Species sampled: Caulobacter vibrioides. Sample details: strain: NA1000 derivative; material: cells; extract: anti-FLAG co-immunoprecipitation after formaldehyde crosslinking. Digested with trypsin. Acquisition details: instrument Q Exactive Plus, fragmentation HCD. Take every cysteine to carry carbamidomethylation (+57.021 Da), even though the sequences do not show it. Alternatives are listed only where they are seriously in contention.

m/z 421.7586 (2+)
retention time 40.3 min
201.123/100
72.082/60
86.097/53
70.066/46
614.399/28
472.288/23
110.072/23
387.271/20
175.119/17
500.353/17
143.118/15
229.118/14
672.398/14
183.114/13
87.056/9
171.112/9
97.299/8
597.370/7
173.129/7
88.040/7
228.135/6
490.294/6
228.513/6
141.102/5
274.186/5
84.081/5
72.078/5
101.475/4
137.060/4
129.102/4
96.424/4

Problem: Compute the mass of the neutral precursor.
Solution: (m/z − 1.00728) × 2 = 841.503 Da.

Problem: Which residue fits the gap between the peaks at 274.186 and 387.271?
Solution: They sit 113.085 apart, and that matches leucine or isoleucine (L/I) (residue mass 113.084).

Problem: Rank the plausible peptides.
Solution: DLNLIVR
Estimated confidence: 99%
Could also be: none found

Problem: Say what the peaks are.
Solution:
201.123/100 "a2"
72.082/60 "immonium V"
86.097/53 "immonium L/I"
70.066/46 "unassigned"
614.399/28 "y5"
472.288/23 "unassigned"
110.072/23 "unassigned"
387.271/20 "y3"
175.119/17 "y1"
500.353/17 "y4"
143.118/15 "unassigned"
229.118/14 "b2"
672.398/14 "unassigned"
183.114/13 "unassigned"
87.056/9 "immonium N"
171.112/9 "unassigned"
97.299/8 "unassigned"
597.370/7 "y5-NH3"
173.129/7 "unassigned"
88.040/7 "a1"
228.135/6 "internal-LN"
490.294/6 "unassigned"
228.513/6 "unassigned"
141.102/5 "unassigned"
274.186/5 "y2"
84.081/5 "unassigned"
72.078/5 "unassigned"
101.475/4 "unassigned"
137.060/4 "unassigned"
129.102/4 "unassigned"
96.424/4 "unassigned"

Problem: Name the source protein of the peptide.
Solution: ornithine decarboxylase (CCNA_00365, A0A0H3C6N1), residues 131 to 137.

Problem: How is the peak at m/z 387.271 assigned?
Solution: m/z 387.271, ion y3, the last 3 residues (IVR), charge 1+.

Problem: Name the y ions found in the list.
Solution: y1, y2, y3, y4 and y5.

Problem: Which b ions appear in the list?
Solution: b2.